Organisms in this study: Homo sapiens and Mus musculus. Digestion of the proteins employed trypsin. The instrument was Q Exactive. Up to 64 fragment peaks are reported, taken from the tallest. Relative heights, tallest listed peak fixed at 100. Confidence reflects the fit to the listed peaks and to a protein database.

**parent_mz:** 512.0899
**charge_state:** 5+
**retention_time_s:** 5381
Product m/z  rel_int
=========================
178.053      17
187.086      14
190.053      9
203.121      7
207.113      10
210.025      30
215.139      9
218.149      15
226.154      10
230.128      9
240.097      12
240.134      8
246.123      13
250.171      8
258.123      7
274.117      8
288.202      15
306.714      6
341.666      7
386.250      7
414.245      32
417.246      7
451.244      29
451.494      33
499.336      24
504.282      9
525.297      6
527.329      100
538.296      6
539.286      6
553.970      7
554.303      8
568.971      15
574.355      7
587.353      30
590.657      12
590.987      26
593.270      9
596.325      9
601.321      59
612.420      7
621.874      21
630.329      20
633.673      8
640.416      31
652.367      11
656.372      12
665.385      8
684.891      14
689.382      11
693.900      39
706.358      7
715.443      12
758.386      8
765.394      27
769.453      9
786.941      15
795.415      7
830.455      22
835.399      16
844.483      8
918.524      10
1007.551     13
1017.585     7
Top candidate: GRTVIIEQSWGSPKVTKDGVTVAK
Conf.: almost certain
Lower-ranked matches: none in contention
Mods: none; Formula: C113H190N32O35; Bonds covered: 14 of 23; Residues the ladder does not order: G1-V4, P13-K14, T16-K17, G19-V22, A23-K24
Ion assignments: y2 at 218.149, a4 at 386.250, b4 at 414.245, a5 at 499.336, b5 at 527.329, y16+++ at 553.970, y16+++ iso1 at 554.303, y6 at 574.355, a6 at 612.420, y12++ at 621.874, b6 at 640.416, y13++ at 665.385, y14-H2O++ at 684.891, y7 at 689.382, y14++ at 693.900, b7 at 769.453, y15++ at 786.941, y16++ at 830.455, y9 at 918.524, y10 at 1017.585